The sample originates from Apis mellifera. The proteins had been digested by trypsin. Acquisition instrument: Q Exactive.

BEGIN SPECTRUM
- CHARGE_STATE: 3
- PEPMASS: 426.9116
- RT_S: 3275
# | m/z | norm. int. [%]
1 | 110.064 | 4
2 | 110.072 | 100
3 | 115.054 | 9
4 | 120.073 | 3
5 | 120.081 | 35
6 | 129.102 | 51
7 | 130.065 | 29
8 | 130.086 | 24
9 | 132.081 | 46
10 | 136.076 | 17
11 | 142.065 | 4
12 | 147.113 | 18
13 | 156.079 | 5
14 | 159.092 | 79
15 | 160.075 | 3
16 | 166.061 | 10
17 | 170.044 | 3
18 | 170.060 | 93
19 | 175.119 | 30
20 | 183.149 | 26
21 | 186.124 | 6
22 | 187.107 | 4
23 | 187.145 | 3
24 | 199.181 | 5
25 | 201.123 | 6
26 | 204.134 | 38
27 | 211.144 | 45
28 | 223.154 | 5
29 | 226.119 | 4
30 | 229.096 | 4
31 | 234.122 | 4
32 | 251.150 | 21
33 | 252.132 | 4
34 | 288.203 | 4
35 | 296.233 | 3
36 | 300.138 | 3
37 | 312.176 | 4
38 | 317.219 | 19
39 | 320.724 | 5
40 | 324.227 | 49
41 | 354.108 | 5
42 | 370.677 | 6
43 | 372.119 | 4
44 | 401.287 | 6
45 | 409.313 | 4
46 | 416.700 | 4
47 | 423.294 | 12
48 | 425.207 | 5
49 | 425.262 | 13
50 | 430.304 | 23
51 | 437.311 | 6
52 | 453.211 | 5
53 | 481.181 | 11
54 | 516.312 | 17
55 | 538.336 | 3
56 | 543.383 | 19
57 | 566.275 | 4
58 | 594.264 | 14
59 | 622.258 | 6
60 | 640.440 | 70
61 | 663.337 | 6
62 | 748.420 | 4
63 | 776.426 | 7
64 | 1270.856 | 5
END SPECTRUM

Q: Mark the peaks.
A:
y1: 147.11
y2: 204.13
y3: 317.22
y4: 430.30
y5: 543.38
y6: 640.44
y6²⁺: 320.72
y1-H2O: 129.10
y1-NH3: 130.09
y2-H2O: 186.12
y2-NH3: 187.11
int PLL: 324.23
int PLLL: 437.31
int SDLH: 453.21
Imm-H: 110.07
Imm-W: 159.09

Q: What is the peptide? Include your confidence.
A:
#1 WSDLHPLLLGK | 0.99

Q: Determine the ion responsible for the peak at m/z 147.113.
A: m/z 147.113 represents y1, namely the last residue (K), charge 1+.

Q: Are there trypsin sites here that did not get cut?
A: No missed cleavages.